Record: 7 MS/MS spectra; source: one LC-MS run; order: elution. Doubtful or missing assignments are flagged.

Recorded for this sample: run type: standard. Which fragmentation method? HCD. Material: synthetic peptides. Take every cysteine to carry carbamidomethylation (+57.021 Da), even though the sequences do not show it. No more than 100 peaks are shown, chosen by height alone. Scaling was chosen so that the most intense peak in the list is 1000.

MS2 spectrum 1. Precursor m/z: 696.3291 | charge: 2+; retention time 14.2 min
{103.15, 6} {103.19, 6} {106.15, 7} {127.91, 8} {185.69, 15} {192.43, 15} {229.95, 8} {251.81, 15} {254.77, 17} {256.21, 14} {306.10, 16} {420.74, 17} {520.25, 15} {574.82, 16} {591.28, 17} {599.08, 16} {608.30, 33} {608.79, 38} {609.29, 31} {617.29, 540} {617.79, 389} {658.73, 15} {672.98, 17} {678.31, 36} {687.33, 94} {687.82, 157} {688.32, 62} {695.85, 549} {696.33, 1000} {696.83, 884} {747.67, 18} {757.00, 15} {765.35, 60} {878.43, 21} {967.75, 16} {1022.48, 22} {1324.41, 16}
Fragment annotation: y5 = 520.25, y6 = 591.28, y13-H2O++ = 608.30, y13-NH3++ = 608.79, y13-NH3++ 13C = 609.29, y13++ = 617.29, y13++ 13C = 617.79, y7 = 678.31, precursor-H2O++ = 687.33, precursor-NH3++ = 687.82, y8 = 765.35, y9 = 878.43, y11 = 1022.48
Assignment: ASPNGSISSAGNSSR [0.99]

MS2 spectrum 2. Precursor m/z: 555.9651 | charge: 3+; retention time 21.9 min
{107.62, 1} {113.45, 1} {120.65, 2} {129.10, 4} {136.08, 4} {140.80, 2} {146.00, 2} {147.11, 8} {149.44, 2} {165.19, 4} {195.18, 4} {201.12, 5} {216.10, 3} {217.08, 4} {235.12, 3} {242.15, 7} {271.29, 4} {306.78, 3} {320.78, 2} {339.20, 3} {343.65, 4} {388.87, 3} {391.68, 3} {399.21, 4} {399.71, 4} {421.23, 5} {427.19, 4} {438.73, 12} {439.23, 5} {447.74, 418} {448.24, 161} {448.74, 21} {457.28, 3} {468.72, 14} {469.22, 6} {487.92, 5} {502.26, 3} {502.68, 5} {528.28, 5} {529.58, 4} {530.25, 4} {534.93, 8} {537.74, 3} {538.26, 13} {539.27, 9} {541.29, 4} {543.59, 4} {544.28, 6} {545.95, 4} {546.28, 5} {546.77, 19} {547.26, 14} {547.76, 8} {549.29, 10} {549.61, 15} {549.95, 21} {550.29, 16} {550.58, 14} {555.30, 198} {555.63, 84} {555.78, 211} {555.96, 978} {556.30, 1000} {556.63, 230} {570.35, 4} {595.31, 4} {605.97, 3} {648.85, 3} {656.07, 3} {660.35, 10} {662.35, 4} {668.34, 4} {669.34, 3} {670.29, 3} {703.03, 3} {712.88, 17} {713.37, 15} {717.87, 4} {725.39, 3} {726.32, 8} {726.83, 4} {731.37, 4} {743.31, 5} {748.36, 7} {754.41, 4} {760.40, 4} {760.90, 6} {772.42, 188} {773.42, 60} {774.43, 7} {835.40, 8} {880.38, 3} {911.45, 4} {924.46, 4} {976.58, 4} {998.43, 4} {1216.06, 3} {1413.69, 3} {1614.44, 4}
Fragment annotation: y1-H2O = 129.10, y1 = 147.11, LS internal = 201.12, QS internal = 216.10, PH internal = 235.12, b2 = 242.15, y7++ = 399.21, y7++ 13C = 399.71, y8-H2O++ = 438.73, y8-H2O++ 13C = 439.23, y8++ = 447.74, y8++ 13C = 448.24, y8++ 13C2 = 448.74, b4 = 457.28, precursor-NH3+++ = 550.29, precursor+++ = 555.96, precursor+++ 13C = 556.30, precursor+++ 13C2 = 556.63, b5 = 570.35, y6 = 660.35, y13++ = 712.88, y13++ 13C = 713.37, b7-H2O = 754.41, b14++ = 760.40, b14++ 13C = 760.90, b7 = 772.42, b7 13C = 773.42, b7 13C2 = 774.43
Assignment: LQSKLSDPHAIEAEK [0.90]

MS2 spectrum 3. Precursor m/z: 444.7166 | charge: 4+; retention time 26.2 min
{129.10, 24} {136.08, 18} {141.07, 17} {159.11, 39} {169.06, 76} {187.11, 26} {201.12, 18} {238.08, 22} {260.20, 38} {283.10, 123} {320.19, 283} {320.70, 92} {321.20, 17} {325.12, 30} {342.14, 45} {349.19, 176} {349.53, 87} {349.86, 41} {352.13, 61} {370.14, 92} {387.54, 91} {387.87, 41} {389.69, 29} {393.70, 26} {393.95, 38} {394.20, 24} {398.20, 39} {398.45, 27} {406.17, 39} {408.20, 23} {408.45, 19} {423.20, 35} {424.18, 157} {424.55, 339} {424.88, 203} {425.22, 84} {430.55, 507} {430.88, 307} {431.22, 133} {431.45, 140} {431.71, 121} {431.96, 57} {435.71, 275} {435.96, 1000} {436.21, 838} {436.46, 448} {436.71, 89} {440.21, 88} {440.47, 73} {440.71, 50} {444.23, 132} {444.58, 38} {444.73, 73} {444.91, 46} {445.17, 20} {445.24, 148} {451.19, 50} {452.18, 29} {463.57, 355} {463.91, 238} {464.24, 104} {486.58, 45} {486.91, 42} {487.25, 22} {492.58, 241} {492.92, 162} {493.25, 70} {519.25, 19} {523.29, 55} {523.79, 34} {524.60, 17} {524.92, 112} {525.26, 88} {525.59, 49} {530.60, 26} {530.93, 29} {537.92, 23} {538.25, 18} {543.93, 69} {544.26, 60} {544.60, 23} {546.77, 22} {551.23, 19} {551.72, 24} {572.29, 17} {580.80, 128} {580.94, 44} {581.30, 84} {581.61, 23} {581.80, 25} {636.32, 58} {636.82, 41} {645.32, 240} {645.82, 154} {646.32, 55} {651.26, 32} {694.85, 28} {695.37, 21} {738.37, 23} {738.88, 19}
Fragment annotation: y1-H2O = 129.10, immonium Y = 136.08, b2-H2O = 169.06, y2 = 260.20, b3-H2O = 283.10, y5++ = 320.19, y5++ 13C = 320.70, y5++ 13C2 = 321.20, y8+++ = 349.19, y8+++ 13C = 349.53, y8+++ 13C2 = 349.86, b4-H2O = 370.14, y9+++ = 387.54, y9+++ 13C = 387.87, y13++++ = 398.20, y13++++ 13C = 398.45, y10+++ = 430.55, y10+++ 13C = 430.88, y10+++ 13C2 = 431.22, precursor-H2O++++ = 440.21, precursor-H2O++++ 13C = 440.47, precursor-H2O++++ 13C2 = 440.71, y11+++ = 463.57, y11+++ 13C = 463.91, y11+++ 13C2 = 464.24, y12+++ = 492.58, y12+++ 13C = 492.92, y12+++ 13C2 = 493.25, y8++ = 523.29, y8++ 13C = 523.79, y13+++ = 530.60, y13+++ 13C = 530.93, y9++ = 580.80, y9++ 13C = 581.30, y9++ 13C2 = 581.80, y10-H2O++ = 636.32, y10-H2O++ 13C = 636.82, y10++ = 645.32, y10++ 13C = 645.82, y10++ 13C2 = 646.32, y11++ = 694.85, y12++ = 738.37, y12++ 13C = 738.88
Assignment: EGNSVEDYKDLHELK [0.99]

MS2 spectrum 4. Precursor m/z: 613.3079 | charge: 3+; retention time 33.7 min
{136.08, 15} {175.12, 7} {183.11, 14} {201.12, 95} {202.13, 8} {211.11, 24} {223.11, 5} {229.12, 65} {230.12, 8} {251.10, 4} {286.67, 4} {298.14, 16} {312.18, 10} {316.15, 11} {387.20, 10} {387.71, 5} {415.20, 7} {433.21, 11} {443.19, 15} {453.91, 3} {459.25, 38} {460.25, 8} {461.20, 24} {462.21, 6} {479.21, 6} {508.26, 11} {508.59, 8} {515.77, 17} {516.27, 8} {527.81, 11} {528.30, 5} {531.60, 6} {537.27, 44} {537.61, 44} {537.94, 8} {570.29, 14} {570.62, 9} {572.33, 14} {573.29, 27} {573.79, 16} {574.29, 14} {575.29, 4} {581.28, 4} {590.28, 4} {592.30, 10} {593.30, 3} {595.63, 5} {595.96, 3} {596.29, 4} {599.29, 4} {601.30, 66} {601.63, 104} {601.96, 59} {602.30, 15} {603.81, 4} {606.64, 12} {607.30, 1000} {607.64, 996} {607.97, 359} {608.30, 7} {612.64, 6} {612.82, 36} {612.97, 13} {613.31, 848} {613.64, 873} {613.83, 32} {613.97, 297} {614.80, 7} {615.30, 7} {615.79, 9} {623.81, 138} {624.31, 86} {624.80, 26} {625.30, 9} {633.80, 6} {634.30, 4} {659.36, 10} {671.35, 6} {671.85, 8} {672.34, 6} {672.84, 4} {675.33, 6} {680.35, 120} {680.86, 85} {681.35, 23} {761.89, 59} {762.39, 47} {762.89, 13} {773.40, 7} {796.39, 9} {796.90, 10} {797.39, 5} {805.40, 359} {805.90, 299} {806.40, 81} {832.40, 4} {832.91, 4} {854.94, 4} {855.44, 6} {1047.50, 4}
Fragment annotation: immonium Y = 136.08, y1 = 175.12, a2 = 201.12, a2 13C = 202.13, b2-H2O = 211.11, SY-CO internal = 223.11, b2 = 229.12, y3++ = 230.12, SY internal = 251.10, y4++ = 286.67, b3-H2O = 298.14, y2 = 312.18, b3 = 316.15, y6++ = 387.20, y6++ 13C = 387.71, y3 = 459.25, y3 13C = 460.25, b4-H2O = 461.20, b4-H2O 13C = 462.21, b4 = 479.21, y12+++ = 508.26, y12+++ 13C = 508.59, y8++ = 515.77, y8++ 13C = 516.27, y13+++ = 537.27, y13+++ 13C = 537.61, y13+++ 13C2 = 537.94, y14+++ = 570.29, y14+++ 13C = 570.62, y4 = 572.33, y9++ = 573.29, y9++ 13C = 573.79, y9++ 13C2 = 574.29, b10++ = 590.28, b5 = 592.30, b5 13C = 593.30, precursor-H2O+++ = 607.30, precursor-H2O+++ 13C = 607.64, precursor-H2O+++ 13C2 = 607.97, precursor+++ = 613.31, precursor+++ 13C = 613.64, precursor+++ 13C2 = 613.97, y10-NH3++ = 615.30, y10++ = 623.81, y10++ 13C = 624.31, y5 = 659.36, y11-H2O++ = 671.35, y11-H2O++ 13C = 671.85, b6-H2O = 675.33, y11++ = 680.35, y11++ 13C = 680.86, y11++ 13C2 = 681.35, y12++ = 761.89, y12++ 13C = 762.39, y12++ 13C2 = 762.89, y6 = 773.40, y13-H2O++ = 796.39, y13-H2O++ 13C = 796.90, y13-H2O++ 13C2 = 797.39, y13++ = 805.40, y13++ 13C = 805.90, y13++ 13C2 = 806.40, b14++ = 832.40, y14++ = 854.94, y14++ 13C = 855.44, b9-H2O = 1047.50
Assignment: EVSYLTDKENSLFHR [0.99]

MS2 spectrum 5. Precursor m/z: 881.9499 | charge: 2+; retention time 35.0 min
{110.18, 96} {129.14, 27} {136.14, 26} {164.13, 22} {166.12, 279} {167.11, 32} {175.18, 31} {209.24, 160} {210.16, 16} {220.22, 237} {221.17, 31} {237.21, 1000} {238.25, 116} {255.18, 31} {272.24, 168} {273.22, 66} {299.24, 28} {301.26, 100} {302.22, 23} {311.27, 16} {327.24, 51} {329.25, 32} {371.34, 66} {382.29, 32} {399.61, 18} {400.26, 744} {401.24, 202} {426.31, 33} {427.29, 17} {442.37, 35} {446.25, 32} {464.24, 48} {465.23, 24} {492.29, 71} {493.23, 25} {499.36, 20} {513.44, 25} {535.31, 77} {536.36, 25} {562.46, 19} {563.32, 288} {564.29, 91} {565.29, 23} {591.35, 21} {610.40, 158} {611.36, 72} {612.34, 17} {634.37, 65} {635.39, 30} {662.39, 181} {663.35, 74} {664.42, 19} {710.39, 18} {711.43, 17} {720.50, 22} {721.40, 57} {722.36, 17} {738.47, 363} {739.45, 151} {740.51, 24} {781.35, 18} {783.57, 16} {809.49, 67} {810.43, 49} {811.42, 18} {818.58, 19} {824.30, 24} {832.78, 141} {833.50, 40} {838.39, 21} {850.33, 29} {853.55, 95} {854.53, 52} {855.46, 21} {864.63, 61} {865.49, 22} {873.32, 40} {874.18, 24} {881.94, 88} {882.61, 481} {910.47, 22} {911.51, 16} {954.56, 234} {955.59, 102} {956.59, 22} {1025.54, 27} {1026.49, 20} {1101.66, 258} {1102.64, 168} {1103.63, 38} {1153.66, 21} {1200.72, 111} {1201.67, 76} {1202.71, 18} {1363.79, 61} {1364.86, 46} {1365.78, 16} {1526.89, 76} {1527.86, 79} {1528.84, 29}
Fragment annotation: y7-NH3 = 721.40
Assignment: VHYYVFTDQPAAVPR [0.60]

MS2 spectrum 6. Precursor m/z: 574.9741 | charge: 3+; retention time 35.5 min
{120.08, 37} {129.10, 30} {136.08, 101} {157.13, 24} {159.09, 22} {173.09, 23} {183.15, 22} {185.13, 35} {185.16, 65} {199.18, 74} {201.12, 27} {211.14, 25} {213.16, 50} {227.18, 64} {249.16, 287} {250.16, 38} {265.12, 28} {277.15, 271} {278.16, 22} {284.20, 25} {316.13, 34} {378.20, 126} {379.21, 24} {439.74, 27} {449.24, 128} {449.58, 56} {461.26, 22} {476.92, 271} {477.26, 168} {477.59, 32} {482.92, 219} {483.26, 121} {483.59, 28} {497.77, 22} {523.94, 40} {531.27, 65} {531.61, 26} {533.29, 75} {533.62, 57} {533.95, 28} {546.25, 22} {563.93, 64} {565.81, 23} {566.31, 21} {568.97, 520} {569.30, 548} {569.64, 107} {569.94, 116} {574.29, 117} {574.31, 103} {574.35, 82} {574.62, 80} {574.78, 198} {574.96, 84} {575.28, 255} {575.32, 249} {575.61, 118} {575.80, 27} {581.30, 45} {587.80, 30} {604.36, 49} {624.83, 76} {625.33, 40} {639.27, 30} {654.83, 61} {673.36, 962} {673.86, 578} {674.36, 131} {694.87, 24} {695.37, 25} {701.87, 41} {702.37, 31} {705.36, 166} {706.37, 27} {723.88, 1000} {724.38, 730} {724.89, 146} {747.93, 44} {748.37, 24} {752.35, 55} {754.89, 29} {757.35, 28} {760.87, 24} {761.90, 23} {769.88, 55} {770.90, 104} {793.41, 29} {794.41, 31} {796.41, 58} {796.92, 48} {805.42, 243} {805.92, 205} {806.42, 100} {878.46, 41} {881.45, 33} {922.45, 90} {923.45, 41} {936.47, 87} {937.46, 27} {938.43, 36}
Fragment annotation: immonium F = 120.08, immonium Y = 136.08, SI internal = 201.12, a2 = 249.16, a2 13C = 250.16, YT internal = 265.12, b2 = 277.15, b2 13C = 278.16, b3 = 378.20, b3 13C = 379.21, y12+++ = 449.24, y12+++ 13C = 449.58, y13+++ = 482.92, y13+++ 13C = 483.26, y13+++ 13C2 = 483.59, precursor-H2O+++ = 568.97, precursor-H2O+++ 13C = 569.30, precursor-H2O+++ 13C2 = 569.64, y5 = 604.36, y11++ = 624.83, y11++ 13C = 625.33, y12++ = 673.36, y12++ 13C = 673.86, y12++ 13C2 = 674.36, y13++ = 723.88, y13++ 13C = 724.38, y13++ 13C2 = 724.89, y14-H2O++ = 796.41, y14++ = 805.42, y14++ 13C = 805.92, y14++ 13C2 = 806.42
Assignment: IYTPVEESSIGKFPR [0.99]

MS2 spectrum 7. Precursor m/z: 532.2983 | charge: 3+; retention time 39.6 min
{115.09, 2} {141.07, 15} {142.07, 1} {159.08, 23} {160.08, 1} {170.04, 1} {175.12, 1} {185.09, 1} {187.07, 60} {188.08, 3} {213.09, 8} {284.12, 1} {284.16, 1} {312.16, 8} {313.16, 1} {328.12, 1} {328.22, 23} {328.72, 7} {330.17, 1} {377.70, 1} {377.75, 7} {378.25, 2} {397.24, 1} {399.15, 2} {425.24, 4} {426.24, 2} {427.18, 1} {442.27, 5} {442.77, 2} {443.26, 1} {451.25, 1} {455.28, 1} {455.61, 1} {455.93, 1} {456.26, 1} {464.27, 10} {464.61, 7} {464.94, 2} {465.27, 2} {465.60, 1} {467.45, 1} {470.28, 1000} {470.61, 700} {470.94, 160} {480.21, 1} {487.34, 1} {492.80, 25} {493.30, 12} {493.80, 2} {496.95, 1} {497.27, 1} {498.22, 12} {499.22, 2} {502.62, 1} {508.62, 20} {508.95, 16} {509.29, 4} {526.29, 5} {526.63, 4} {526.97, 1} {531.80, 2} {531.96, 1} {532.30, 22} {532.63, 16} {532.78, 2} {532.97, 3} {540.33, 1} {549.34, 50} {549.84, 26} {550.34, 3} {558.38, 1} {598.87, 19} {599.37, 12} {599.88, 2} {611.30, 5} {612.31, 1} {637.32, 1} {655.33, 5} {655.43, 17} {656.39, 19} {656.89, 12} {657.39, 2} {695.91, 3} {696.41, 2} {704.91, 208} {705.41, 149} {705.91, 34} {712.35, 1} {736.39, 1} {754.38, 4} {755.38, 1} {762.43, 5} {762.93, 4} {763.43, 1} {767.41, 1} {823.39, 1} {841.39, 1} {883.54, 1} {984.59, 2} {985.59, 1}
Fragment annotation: a2 = 159.08, a2 13C = 160.08, y1 = 175.12, b2 = 187.07, b2 13C = 188.08, b3 = 284.12, PDV internal = 312.16, PDV internal 13C = 313.16, y6++ = 328.22, y6++ 13C = 328.72, TEV internal = 330.17, y7++ = 377.75, y7++ 13C = 378.25, b4 = 399.15, PDVL internal = 425.24, DPDV internal = 427.18, y8++ = 442.27, y8++ 13C = 442.77, y13+++ = 470.28, y13+++ 13C = 470.61, y13+++ 13C2 = 470.94, b5-H2O = 480.21, y4 = 487.34, y9++ = 492.80, y9++ 13C = 493.30, y9++ 13C2 = 493.80, b5 = 498.22, b5 13C = 499.22, y14+++ = 508.62, y14+++ 13C = 508.95, y14+++ 13C2 = 509.29, precursor-H2O+++ = 526.29, precursor-H2O+++ 13C = 526.63, precursor-H2O+++ 13C2 = 526.97, precursor+++ = 532.30, precursor+++ 13C = 532.63, precursor+++ 13C2 = 532.97, y10-H2O++ = 540.33, y10++ = 549.34, y10++ 13C = 549.84, y10++ 13C2 = 550.34, y5 = 558.38, y11++ = 598.87, y11++ 13C = 599.37, y11++ 13C2 = 599.88, b6 = 611.30, b6 13C = 612.31, PDVLTE internal = 655.33, y6 = 655.43, y12++ = 656.39, y12++ 13C = 656.89, y12++ 13C2 = 657.39, y13-H2O++ = 695.91, y13-H2O++ 13C = 696.41, y13++ = 704.91, y13++ 13C = 705.41, y13++ 13C2 = 705.91, b7 = 712.35, y14++ = 762.43, y14++ 13C = 762.93, y14++ 13C2 = 763.43, b8-H2O = 823.39, b8 = 841.39, y8 = 883.54, y9 = 984.59, y9 13C = 985.59
Assignment: ADPDVLTEVPAALKR [0.90]